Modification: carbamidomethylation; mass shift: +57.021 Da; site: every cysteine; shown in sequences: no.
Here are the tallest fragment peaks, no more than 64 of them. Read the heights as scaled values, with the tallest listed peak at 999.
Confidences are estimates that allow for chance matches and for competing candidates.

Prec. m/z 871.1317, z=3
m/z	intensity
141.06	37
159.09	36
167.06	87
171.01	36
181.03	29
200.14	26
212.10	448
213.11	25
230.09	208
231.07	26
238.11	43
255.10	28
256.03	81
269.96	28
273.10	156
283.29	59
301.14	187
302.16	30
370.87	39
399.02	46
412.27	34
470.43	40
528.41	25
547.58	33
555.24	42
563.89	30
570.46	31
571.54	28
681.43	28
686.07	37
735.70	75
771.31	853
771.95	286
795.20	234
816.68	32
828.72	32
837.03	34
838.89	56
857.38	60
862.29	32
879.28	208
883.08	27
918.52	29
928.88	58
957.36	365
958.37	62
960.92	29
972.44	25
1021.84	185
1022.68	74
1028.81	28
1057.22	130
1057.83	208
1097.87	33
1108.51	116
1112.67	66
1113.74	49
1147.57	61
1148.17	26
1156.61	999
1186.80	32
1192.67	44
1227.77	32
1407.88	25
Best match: GTAAPTAEGVTDAVLATLRPGDAVMVK, probability 0.99
Mods: none
Formula: C112H191N31O38S
Mass error: +1.7 ppm
Matched intensity: 65%
Bonds covered: 12 of 26
Precursor neutral mass: 2610.373 Da
Order not shown by the fragments: G1-T2, P5-T6, G9-V10, D12-A13, L15-A16, T17-L18, R19-K27
Peak identities: 972.44: y9 | 1186.80: y11 | 686.07: y13^2+ | 735.70: y14^2+ | 828.72: y16^2+ | 879.28: y17^2+ | 957.36: y19^2+ | 1021.84: y20^2+ | 1057.22: y21^2+ | 1156.61: y23^2+ | 795.20: y24^3+ | 159.09: b2 | 230.09: b3 | 301.14: b4 | 570.46: b7 | 141.06: b2-18 | 212.10: b3-18 | 273.10: a4 | 771.31: y15^2+ or y23^3+

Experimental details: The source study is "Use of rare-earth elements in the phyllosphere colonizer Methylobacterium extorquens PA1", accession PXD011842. The sample was prepared from Methylorubrum extorquens PA1. Sample details: strain: PA1; material: bacterial cells. enzyme=trypsin. Fragment spectra were generated by HCD and measured on Orbitrap Fusion. Fragment m/z values are accurate only to about 0.5.